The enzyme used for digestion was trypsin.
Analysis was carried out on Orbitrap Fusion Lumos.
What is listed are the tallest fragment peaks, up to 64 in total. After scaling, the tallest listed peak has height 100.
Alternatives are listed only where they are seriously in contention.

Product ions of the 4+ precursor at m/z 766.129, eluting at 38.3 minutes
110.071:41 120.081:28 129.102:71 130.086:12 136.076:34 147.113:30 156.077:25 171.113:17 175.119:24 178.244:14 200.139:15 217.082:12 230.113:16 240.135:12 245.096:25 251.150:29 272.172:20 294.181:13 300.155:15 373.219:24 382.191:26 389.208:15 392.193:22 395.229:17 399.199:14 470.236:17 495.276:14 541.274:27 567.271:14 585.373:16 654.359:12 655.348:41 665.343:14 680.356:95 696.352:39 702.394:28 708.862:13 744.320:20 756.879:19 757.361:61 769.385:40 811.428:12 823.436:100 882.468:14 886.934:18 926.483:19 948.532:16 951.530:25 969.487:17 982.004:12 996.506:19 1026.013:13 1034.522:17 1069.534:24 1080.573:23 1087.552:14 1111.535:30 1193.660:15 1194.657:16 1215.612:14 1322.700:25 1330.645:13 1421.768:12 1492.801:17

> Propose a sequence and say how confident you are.
#1 IHMLGQPM(ox)ASETQEAVELEKPAPYTFK, probability 0.99

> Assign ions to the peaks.
| m/z | ion |
|---|---|
| 110.071 | imm H |
| 120.081 | imm F |
| 129.102 | y1-H2O |
| 130.086 | y1-NH3 |
| 136.076 | imm Y |
| 147.113 | y1 |
| 171.113 | internal LG |
| 217.082 | internal SE |
| 230.113 | internal TQ |
| 245.096 | internal PM(ox) |
| 251.150 | b2 |
| 294.181 | y2 |
| 300.155 | internal EAV |
| 382.191 | b3 |
| 389.208 | b7(2+) |
| 395.229 | y3 |
| 495.276 | b4 |
| 655.348 | y5 |
| 680.356 | b6 |
| 811.428 | y14(2+) |
| 823.436 | y7 |
| 951.530 | y8 |
| 1069.534 | y19(2+) |
| 1080.573 | y9 |
| 1111.535 | b20-NH3(2+) |
| 1193.660 | y10 |
| 1194.657 | y10 M+1 |
| 1322.700 | y11 |
| 1421.768 | y12 |
| 1492.801 | y13 |